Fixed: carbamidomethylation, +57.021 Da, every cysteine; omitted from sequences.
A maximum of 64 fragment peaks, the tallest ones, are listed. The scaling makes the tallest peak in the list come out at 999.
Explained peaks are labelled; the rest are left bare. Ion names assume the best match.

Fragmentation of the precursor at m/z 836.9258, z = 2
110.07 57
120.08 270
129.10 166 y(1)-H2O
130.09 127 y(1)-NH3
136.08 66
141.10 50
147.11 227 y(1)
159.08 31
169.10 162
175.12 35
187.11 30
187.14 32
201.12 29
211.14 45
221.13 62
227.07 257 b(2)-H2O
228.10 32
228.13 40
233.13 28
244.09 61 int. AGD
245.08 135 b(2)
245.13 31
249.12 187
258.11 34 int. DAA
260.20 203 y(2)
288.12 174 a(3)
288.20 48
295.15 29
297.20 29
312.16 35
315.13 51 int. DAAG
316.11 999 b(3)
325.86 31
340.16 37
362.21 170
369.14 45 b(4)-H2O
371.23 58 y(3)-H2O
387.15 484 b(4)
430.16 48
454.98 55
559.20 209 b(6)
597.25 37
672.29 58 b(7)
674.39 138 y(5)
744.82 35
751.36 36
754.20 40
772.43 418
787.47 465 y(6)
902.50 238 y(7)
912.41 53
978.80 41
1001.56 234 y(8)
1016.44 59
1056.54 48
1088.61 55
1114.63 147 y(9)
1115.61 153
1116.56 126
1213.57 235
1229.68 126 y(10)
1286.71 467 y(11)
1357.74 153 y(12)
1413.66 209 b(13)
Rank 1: [+42.0106]-SDAAGDIVDIREEIK, probability 0.99
Chemical formula: C70H117N19O28; Precursor error: +3.3 ppm; Share of listed intensity explained: 65%; Cleavages seen: 11 of 14; Organism: Homo sapiens

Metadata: The sample derives from Homo sapiens. MS2 fragmentation method: HCD.